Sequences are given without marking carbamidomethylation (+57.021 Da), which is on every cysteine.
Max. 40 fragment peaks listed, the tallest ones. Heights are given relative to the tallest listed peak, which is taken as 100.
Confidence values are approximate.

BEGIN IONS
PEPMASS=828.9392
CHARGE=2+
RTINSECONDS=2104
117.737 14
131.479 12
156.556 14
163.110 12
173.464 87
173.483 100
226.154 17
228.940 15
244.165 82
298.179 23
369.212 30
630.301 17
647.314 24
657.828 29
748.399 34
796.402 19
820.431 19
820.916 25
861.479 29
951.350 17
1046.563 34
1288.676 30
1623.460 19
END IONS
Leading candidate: SPLANQNALYGNAVPK
Confidence: 90%
Other possibilities: nothing close
Elemental formula: C73H117N21O23
Calculated monoisotopic mass: 1655.8631 Da
Error: +0.4 ppm
Matched intensity: 45%
Bond coverage: 6 of 15
Protein match: Glucose 1-dehydrogenase (SJAG_02010, B6JZH0)
Species: Schizosaccharomyces japonicus
Measured neutral mass: 1655.864 Da
Peptide ends: one end was not made by the enzyme
Residues the ladder does not order: S1-L3, N5-Q6, N7-A8, Y10-V14, P15-K16
Matched peaks: 244.165 -> y2; 748.399 -> y7; 1046.563 -> y10; 369.212 -> b4; 1288.676 -> y12; 861.479 -> y8; 298.179 -> b3; 796.402 -> b8; 820.431 -> p-NH3++; 226.154 -> y2-H2O

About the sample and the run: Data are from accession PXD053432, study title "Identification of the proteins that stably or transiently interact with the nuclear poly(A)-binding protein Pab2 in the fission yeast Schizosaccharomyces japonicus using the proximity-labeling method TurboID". Organism: Schizosaccharomyces japonicus. Experimental condition: material: vegetative cells; genotype: Pab2-TurboID fusion; treatment: bait: Pab2-TurboID proximity labeling; extract: streptavidin enrichment of biotinylated proteins. The proteins had been digested by trypsin. Instrument: Orbitrap Fusion (fragmentation by HCD).